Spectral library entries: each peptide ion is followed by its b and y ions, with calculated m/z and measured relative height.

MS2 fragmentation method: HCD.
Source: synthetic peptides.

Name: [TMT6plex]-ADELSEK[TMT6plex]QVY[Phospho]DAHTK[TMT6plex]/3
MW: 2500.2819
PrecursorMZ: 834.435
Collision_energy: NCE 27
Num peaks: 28
301.2073 8 b_1
307.6948 3 y_3^2+
343.2133 4 y_4^2+
376.2757 25 y_1
416.2343 36 b_2
477.3234 25 y_2
522.2416 4 y_6^2+
545.2769 11 b_3
614.3823 17 y_3
616.3503 28 b_7^2+
658.3609 7 b_4
680.3796 31 b_8^2+
685.4194 73 y_4
729.9139 27 b_9^2+
745.3929 5 b_5
800.4464 8 y_5
814.4341 36 y_9^2+
851.4287 12 b_10^2+
874.4355 11 b_6
878.9554 4 y_10^2+
908.9421 100 b_11^2+
922.4714 12 y_11^2+
944.4607 23 b_12^2+
979.0134 7 y_12^2+
1012.9902 18 b_13^2+
1043.5348 19 y_13^2+
1101.0482 5 y_14^2+
1142.5444 5 y_7

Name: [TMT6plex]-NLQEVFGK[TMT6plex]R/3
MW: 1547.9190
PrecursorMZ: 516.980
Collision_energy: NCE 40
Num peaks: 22
175.1190 53 y_1
266.6920 3 y_2^2+
295.2028 7 y_3^2+
344.2131 69 b_1
368.7370 9 y_4^2+
418.2712 57 y_5^2+
457.2972 62 b_2
482.7925 7 y_6^2+
532.3768 1 y_2
546.8218 12 y_7^2+
585.3558 69 b_3
589.3983 8 y_3
603.3638 19 y_8^2+
714.3984 100 b_4
736.4667 15 y_4
813.4668 27 b_5
835.5352 11 y_5
960.5352 6 b_6
964.5778 12 y_6
1017.5566 6 b_7
1092.6364 9 y_7
1205.7203 4 y_8

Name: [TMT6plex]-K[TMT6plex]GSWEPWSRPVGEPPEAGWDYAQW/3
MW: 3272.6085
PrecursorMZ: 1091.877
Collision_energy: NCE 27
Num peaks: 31
205.0972 7 y_1
333.1557 27 y_2
404.1928 7 y_3
459.2841 2 b_4^2+
523.8054 23 b_5^2+
567.2562 4 y_4
572.3318 3 b_6^2+
587.4281 3 b_1
665.3714 5 b_7^2+
682.2831 1 y_5
708.8875 3 b_8^2+
786.9380 18 b_9^2+
884.9986 16 b_11^2+
913.5093 5 b_12^2+
917.5609 1 b_4
925.3839 2 y_7
978.0306 100 b_13^2+
996.4210 3 y_8
1026.5570 8 b_14^2+
1046.6035 11 b_5
1114.5134 3 y_19^2+
1139.6046 29 b_16^2+
1175.1233 20 b_17^2+
1203.6339 14 b_18^2+
1222.5164 2 y_10
1296.6736 16 b_19^2+
1319.5691 18 y_11
1354.1871 29 b_20^2+
1435.7188 16 b_21^2+
1471.2373 24 b_22^2+
1535.2666 5 b_23^2+

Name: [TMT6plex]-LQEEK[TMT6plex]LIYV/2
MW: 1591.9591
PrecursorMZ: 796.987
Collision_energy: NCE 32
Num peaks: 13
281.1496 3 y_2
343.2543 23 b_1
471.3128 5 b_2
543.8316 16 b_5^2+
600.3737 59 b_6^2+
656.9156 100 b_7^2+
729.3980 6 b_4
738.4473 48 b_8^2+
864.5756 4 y_5
993.6182 5 y_6
1122.6608 2 y_7
1250.7194 7 y_8
1312.8241 2 b_7

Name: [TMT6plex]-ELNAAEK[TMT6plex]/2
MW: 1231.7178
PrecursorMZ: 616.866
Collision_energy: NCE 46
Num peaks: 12
359.2128 100 b_1
376.2757 47 y_1
472.2969 29 b_2
505.3183 20 y_2
576.3555 19 y_3
586.3398 41 b_3
647.3926 23 y_4
657.3769 34 b_4
728.4140 12 b_5
761.4355 10 y_5
857.4566 11 b_6
874.5195 8 y_6

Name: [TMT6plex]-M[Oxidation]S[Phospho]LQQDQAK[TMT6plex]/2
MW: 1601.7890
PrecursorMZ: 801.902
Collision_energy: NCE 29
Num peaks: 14
376.2757 48 y_1
377.2056 21 b_1
447.3128 25 y_2
544.2040 13 b_2
575.3714 100 y_3
690.3984 28 y_4
785.3466 16 b_4
818.4570 35 y_5
913.4052 6 b_5
946.5155 32 y_6
1028.4321 21 b_6
1059.5996 45 y_7
1156.4907 6 b_7
1226.5979 8 y_8